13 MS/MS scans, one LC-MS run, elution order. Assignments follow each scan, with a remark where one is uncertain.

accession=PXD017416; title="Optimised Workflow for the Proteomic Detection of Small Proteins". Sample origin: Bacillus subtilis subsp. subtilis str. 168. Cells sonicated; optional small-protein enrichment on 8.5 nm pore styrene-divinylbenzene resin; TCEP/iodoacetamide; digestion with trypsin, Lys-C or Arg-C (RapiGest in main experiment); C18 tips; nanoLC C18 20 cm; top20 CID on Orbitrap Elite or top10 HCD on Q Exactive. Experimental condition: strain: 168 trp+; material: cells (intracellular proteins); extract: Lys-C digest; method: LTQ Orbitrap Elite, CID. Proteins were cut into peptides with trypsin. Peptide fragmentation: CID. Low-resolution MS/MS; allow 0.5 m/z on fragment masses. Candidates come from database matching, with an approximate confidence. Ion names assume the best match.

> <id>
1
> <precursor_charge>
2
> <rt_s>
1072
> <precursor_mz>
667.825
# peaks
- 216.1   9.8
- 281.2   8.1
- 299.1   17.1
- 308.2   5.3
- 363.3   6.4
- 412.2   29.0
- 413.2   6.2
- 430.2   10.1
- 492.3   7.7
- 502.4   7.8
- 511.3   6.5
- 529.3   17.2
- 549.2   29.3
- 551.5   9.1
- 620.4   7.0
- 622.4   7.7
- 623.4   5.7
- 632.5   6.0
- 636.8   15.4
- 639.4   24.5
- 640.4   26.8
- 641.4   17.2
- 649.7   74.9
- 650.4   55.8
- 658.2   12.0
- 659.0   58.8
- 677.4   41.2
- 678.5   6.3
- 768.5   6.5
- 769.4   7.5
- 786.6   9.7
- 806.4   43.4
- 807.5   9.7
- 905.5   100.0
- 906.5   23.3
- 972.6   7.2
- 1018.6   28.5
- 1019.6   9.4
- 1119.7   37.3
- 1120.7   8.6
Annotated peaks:
363.3  y3+
492.3  y4+
549.2  y5+
620.4  y6+
677.4  y7+
806.4  y8+
905.5  y9+
1018.6  y10+
1119.7  y11+
216.1  b2+
430.2  b4+
529.3  b5+
658.2  b6+
786.6  b8+
972.6  b10+
551.5  y11-H2O++
299.1  b3-H2O+
412.2  b4-H2O+
511.3  b5-H2O+
640.4  b6-H2O+
768.5  b8-H2O+
769.4  b8-NH3+
659.0  parent-H2O++
678.5  y7+ iso1
807.5  y8+ iso1
906.5  y9+ iso1
1019.6  y10+ iso1
1120.7  y11+ iso1
Match: NTTIVEGAGETDK (confidence 99%)
Matched intensity: 71%
Bond coverage: 9 of 12
Protein: Chaperonin GroEL (groEL, P28598)

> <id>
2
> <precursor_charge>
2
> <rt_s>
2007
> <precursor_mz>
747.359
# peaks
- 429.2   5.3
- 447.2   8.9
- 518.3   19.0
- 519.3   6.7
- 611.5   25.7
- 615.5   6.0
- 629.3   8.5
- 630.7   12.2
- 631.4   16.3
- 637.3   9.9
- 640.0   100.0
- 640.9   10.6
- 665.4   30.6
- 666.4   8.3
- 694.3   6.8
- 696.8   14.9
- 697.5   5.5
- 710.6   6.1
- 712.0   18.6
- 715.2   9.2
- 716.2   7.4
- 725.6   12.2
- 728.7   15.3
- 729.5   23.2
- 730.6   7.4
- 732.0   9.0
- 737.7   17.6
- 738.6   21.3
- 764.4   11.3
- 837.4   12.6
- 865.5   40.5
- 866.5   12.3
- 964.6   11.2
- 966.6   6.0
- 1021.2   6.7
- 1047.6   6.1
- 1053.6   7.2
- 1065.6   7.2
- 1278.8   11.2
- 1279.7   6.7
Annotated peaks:
447.2  y4+
518.3  y5+
665.4  y6+
764.4  y7+
865.5  y8+
964.6  y9+
1065.6  y10+
429.2  b4+
629.3  b6+
738.6  parent-H2O++
519.3  y5+ iso1
666.4  y6+ iso1
866.5  y8+ iso1
Match: TPDN[Deamidated]TVTVFAGQDK (confidence 95%)
Matched intensity: 33%
Bond coverage: 7 of 13
Protein: Bacilliredoxin BrxA (brxA, P54170)

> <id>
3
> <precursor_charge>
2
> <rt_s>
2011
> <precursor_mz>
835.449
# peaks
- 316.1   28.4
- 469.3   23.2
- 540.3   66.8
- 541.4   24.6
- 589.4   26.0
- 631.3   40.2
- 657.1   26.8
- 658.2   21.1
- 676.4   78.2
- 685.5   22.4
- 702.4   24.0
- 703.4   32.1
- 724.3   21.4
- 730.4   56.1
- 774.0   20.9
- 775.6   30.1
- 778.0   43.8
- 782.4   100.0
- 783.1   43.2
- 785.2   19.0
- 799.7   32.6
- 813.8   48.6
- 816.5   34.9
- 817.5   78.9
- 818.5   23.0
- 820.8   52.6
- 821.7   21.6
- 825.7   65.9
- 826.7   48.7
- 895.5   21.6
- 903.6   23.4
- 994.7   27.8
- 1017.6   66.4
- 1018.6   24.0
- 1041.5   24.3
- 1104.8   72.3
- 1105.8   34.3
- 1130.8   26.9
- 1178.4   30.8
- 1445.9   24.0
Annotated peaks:
589.4  y5+
676.4  y6+
775.6  y7+
903.6  y8+
1017.6  y9+
1130.8  y10+
1445.9  y13+
469.3  b4+
540.3  b5+
895.5  b8+
994.7  b9+
657.1  y12-H2O++
541.4  b5+ iso1
1018.6  y9+ iso1
Match: [Delta:H(2)C(2)]-VVDEAINQVSSQRAK (confidence 85%)
Matched intensity: 32%
Bond coverage: 8 of 14
Protein: Flagellin (hag, P02968)

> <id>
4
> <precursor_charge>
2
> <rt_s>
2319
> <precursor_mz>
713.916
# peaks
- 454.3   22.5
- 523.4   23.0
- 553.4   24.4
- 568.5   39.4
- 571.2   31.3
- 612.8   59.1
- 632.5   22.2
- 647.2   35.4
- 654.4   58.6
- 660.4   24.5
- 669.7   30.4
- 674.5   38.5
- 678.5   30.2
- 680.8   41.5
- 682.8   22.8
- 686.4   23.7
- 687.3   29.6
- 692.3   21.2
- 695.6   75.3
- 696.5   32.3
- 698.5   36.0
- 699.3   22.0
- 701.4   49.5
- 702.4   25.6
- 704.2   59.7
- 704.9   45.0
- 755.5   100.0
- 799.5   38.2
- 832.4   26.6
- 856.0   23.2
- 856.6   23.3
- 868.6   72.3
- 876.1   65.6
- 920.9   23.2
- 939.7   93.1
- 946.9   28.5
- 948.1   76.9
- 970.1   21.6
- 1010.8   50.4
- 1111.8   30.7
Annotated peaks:
454.3  y3+
553.4  y4+
654.4  y5+
755.5  y6+
868.6  y7+
939.7  y8+
1010.8  y9+
1111.8  y10+
856.6  b9-H2O+
704.9  parent-H2O++
Match: TTLTAAITTVLH[Carbamidomethyl]K (confidence 70%)

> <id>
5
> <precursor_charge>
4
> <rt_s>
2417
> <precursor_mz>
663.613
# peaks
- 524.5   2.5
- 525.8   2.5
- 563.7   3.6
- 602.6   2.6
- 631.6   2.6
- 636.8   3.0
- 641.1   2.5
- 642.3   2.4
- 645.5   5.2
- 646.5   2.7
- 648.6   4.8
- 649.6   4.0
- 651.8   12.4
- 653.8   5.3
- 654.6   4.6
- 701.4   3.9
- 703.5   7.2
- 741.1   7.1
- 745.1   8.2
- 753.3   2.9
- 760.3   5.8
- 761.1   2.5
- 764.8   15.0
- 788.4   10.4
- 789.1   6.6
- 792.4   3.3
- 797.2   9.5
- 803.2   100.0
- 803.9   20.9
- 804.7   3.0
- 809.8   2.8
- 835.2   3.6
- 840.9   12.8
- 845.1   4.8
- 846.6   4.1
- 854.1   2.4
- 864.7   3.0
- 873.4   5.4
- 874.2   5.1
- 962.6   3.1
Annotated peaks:
701.4  y13++
792.4  b7+
962.6  b9+
745.1  y14++ or b15-H2O++
788.4  y15++ or y7-H2O+
Match: IEEGHLLIGLSSSGLHSNGFSLVRK selected as M+1 (confidence 98%)
Matched intensity: 9%
Bond coverage: 3 of 24
Protein: Phosphoribosylformylglycinamidine cyclo-ligase (purM, P12043)

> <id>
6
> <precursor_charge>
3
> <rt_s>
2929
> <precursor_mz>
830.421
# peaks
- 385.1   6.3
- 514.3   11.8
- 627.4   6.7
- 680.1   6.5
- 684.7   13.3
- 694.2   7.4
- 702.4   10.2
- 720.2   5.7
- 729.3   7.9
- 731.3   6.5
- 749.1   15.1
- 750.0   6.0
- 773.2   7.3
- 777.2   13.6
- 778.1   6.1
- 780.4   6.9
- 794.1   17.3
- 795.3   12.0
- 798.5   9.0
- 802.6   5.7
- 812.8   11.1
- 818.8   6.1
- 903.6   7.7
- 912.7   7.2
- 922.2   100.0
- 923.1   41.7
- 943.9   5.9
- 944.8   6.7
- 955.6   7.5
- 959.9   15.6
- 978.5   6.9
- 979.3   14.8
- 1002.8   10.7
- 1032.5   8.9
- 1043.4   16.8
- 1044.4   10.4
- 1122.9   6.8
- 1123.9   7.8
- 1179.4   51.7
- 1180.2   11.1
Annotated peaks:
731.3  y6+
802.6  y7+
903.6  y8+
1032.5  y9+
694.2  b11++
729.3  b12++
794.1  b13++
943.9  b16++
749.1  b19+++
1179.4  b20++
Match: YNQLLRIEDQLAETAQYHGIN (confidence 90%)
Matched intensity: 25%
Bond coverage: 8 of 20
Protein: Enolase (eno, P37869)

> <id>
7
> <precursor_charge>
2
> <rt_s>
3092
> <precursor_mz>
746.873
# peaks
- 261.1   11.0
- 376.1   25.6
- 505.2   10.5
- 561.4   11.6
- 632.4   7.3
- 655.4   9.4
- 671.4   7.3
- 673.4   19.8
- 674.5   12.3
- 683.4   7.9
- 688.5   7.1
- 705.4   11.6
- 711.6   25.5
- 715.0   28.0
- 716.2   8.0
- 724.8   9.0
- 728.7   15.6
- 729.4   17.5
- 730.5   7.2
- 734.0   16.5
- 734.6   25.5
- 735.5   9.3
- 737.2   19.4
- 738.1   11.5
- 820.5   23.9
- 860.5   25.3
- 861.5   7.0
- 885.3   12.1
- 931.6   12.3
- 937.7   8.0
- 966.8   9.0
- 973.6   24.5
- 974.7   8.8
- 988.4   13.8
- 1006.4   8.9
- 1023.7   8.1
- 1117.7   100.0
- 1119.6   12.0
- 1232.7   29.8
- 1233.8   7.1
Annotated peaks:
505.2  y4+
705.4  y6+
820.5  y7+
1117.7  y10+
1232.7  y11+
261.1  b2+
376.1  b3+
673.4  b6+
988.4  b9+
1119.6  b10+
688.5  y6-NH3+
655.4  b6-H2O+
1233.8  y11+ iso1
Match: M[Oxidation]LDPSIDSLMNKL (confidence 99%)
Matched intensity: 44%
Bond coverage: 6 of 12
Protein: DNA-directed RNA polymerase subunit omega (rpoZ, O35011)

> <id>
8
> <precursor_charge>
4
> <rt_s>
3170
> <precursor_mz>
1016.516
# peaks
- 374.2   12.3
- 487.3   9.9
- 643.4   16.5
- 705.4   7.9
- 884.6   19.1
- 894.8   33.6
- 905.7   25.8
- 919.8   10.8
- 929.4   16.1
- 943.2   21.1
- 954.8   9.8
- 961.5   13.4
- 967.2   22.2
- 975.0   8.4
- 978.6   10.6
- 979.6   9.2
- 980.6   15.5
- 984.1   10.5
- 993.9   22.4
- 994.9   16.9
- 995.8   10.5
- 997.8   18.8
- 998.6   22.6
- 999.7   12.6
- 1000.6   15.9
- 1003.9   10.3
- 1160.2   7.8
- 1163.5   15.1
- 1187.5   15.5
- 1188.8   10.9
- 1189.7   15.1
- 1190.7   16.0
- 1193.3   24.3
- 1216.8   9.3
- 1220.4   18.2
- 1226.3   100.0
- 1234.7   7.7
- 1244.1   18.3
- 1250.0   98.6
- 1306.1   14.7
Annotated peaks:
929.4  y9+
1163.5  y11+
1234.7  y12+
894.8  y18++
1187.5  b10+
1216.8  b22++
905.7  b25+++
943.2  b26+++
1160.2  b32+++
1226.3  b34+++
1250.0  b35+++
Match: NTMTRRAVEQAELNGLNDFLTGPNAIAFSTEDVVAPAK selected as M+2 (confidence 40%); or NTMTRRAVEQAELN[Deamidated]GLNDFLTGPNAIAFSTEDVVAPAK selected as M+1 (confidence 30%); or NTMTRRAVEQAELNGLN[Deamidated]DFLTGPNAIAFSTEDVVAPAK selected as M+1 (confidence 5%)
A deamidated peptide is hard to tell from a heavier isotope of the unmodified one.

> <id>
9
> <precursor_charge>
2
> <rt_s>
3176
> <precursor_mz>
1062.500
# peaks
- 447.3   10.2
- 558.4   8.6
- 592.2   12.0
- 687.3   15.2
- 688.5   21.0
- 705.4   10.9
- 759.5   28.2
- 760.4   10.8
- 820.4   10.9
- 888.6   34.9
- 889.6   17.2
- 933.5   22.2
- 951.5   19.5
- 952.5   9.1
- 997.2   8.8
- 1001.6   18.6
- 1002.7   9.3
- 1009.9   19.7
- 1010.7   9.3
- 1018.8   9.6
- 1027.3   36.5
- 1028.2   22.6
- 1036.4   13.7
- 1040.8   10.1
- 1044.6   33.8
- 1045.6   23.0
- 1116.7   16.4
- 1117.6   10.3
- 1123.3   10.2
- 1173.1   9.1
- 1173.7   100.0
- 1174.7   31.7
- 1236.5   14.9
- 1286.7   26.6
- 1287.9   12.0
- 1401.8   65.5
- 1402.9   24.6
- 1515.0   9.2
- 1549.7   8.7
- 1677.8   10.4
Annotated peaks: no assignments
Match: none found

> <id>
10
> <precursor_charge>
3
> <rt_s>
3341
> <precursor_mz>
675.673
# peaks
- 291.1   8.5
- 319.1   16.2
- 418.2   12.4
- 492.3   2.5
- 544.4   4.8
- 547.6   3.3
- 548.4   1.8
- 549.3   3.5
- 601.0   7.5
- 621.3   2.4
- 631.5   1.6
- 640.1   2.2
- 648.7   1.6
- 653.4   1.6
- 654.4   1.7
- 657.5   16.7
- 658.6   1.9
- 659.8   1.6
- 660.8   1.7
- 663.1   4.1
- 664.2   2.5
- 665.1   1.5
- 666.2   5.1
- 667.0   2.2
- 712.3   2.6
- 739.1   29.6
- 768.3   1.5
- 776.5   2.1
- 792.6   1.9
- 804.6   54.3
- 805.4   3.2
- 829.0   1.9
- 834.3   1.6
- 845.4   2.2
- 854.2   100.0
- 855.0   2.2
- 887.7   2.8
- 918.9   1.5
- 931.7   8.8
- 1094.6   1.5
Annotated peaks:
492.3  y4+
544.4  y9++
601.0  y10++
657.5  y11++
739.1  y12++
804.6  y13++
854.2  y14++
319.1  b2+
418.2  b3+
549.3  b4+
712.3  b5+
1094.6  b8+
291.1  a2+
931.7  y8+ or b15-NH3++
Match: [Delta:H(2)C(2)]-YEVMYIIRPNIDEESK (confidence 85%)
Matched intensity: 82%
Bond coverage: 8 of 15
Protein: Small ribosomal subunit protein bS6 (rpsF, P21468)

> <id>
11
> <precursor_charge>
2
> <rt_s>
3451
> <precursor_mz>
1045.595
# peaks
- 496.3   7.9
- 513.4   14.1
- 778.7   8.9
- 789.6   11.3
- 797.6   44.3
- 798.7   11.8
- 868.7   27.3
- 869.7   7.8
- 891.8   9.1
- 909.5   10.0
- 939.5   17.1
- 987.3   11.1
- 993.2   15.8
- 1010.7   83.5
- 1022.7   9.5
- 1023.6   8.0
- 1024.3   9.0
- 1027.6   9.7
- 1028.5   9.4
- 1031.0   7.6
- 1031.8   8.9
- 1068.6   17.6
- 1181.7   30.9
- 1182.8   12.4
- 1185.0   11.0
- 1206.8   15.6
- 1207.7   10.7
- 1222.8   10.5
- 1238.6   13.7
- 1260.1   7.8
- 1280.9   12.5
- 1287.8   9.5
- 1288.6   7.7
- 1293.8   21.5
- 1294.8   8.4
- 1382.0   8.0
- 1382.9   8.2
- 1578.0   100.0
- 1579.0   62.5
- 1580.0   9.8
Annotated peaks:
797.6  y7+
868.7  y8+
939.5  y9+
1068.6  y10+
1181.7  y11+
1280.9  y12+
1382.0  y13+
1578.0  y15+
789.6  y15++
513.4  b5+
909.5  b9+
1022.7  b10+
1222.8  b12+
1293.8  b13+
496.3  b5-NH3+
798.7  y7+ iso1
869.7  y8+ iso1
1182.8  y11+ iso1
1294.8  b13+ iso1
1382.9  y13+ iso1
1579.0  y15+ iso1
Match: NGDLIPVTVIEAAPNVVLQK (confidence 90%)
Matched intensity: 63%
Bond coverage: 8 of 19
Protein: Large ribosomal subunit protein uL3 (rplC, P42920)

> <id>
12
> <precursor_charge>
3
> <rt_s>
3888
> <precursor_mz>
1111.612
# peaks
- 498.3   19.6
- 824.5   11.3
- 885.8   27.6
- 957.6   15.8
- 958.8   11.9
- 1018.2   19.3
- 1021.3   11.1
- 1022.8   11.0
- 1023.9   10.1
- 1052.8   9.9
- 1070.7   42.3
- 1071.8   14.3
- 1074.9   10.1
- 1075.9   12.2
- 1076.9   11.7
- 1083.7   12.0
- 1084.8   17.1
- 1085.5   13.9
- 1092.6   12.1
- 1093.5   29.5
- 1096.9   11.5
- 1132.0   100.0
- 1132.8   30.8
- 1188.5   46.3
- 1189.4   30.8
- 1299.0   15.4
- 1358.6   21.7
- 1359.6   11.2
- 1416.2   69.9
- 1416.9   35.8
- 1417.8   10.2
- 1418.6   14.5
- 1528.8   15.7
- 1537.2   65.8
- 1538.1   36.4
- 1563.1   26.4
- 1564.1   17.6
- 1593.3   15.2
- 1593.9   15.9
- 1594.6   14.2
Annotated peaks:
957.6  y9+
1070.7  y10+
1299.0  y12+
885.8  y16++
1418.6  y26++
498.3  b4+
824.5  b7+
1022.8  b9+
1018.2  b18++
1074.9  b19++
1132.0  b20++
1188.5  b21++
1416.2  b26++
1537.2  b28++
1593.9  b29++
1052.8  y10-H2O+
1528.8  b28-H2O++ or b28-NH3++
958.8  y9+ iso1
1071.8  y10+ iso1
Match: RLIDIVNPTPQ[Deamidated]TVDALMRLDLPSGVDIEIK (confidence 30%)

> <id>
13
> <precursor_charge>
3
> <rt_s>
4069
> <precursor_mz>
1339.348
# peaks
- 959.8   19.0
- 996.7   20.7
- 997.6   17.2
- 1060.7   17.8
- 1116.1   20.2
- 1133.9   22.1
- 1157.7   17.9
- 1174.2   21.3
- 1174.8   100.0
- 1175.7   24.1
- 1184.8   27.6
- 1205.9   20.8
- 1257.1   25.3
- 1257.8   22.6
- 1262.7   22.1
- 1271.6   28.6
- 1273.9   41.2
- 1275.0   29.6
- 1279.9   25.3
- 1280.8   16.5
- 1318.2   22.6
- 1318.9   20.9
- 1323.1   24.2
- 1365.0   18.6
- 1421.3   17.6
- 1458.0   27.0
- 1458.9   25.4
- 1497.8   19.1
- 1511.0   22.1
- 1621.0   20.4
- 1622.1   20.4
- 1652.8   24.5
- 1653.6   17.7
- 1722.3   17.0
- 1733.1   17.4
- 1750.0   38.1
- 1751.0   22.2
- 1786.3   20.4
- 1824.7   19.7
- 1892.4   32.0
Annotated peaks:
959.8  y9+
1060.7  y10+
1174.8  y11+
1273.9  y12+
1458.0  y14+
1621.0  y15+
1750.0  y16+
1652.8  y30++
1133.9  b23++
1279.9  b25++
1421.3  b28++
1157.7  y11-NH3+
1733.1  y16-NH3+
1511.0  b16+ or y27++
1175.7  y11+ iso1
1275.0  y12+ iso1
1458.9  y14+ iso1
1751.0  y16+ iso1
Match: VIGVGGGGNNAVN[Deamidated]RMIENEVQGVEYIAVNTDAQALNLSK selected as M+1 (confidence 35%); or VIGVGGGGN[Deamidated]NAVNRMIENEVQGVEYIAVNTDAQALNLSK selected as M+1 (confidence 15%)